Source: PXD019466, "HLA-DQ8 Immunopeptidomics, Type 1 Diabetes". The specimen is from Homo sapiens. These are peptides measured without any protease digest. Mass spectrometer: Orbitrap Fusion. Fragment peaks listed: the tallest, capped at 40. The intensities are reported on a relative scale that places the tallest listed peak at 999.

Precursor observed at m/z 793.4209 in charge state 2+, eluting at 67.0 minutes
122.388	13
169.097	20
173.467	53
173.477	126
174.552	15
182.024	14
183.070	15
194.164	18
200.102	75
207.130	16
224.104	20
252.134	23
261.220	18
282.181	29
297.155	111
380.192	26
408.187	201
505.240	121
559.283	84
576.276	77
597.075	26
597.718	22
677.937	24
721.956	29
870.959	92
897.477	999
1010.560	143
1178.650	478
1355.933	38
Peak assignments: {"559.283": "y_5", "897.477": "y_8 +PIQ", "1010.560": "y_9 +L", "1178.650": "y_11 +PA", "408.187": "b_4", "505.240": "b_5 +P", "576.276": "b_6 +A", "252.134": "a_3", "380.192": "a_4", "169.097": "PA internal", "200.102": "AQ internal", "282.181": "PAL internal", "297.155": "PAQ internal"}
Suggested sequence: (-17.03)-QPAQPALPIQPEGTR, probability 90%
Molecular formula: C70H112N20O22 | Error: +0.8 ppm | Bonds covered: 5 of 14 | Protein: Type 2 phosphatidylinositol 4,5-bisphosphate 4-phosphatase (PIP4P2, Q8N4L2) | Organism: Homo sapiens | Observed mass: 1584.827 Da